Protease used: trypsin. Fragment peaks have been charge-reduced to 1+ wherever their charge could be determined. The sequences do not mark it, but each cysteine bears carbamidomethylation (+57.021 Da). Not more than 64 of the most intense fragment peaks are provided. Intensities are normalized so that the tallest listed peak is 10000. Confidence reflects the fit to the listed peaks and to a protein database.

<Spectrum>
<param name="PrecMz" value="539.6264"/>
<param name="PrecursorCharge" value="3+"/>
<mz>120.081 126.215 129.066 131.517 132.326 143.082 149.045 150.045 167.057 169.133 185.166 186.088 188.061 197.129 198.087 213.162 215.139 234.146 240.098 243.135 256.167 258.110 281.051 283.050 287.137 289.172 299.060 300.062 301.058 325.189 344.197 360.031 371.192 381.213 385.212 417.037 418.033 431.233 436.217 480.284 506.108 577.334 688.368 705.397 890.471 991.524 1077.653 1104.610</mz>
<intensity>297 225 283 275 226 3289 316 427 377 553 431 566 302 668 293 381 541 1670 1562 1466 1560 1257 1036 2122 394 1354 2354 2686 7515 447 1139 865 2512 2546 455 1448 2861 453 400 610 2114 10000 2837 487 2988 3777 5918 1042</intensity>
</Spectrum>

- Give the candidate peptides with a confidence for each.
  [+43.0058]-VLEQLTGQQPVFSK
Confidence: 85%
Lower-ranked matches: none in contention

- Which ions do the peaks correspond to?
  120.081 imm(F), 143.082 b1, 169.133 int PV-28, 186.088 int GQ, 197.129 int PV, 215.139 int LT, 234.146 y2, 240.098 int EQ-18, 243.135 int LE, 256.167 b2, 258.110 int EQ, 287.137 int TGQ, 289.172 y5^2, 325.189 int QPV, 344.197 y6-18^2, 371.192 int LEQ, 381.213 y3, 385.212 b3, 431.233 int PVFS, 480.284 y4, 577.334 y5, 688.368 y6-17, 705.397 y6, 890.471 y8, 991.524 y9, 1104.610 y10

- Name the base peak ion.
  The peak at m/z 577.334 comes from y5, that is, the last 5 residues (PVFSK), charge 1+.

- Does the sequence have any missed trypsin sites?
  None.

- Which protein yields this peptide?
  Large ribosomal subunit protein uL5 (RpL11, Q962U2, Spodoptera frugiperda), residues 54 to 67 (other genes whose proteins hold it: 1).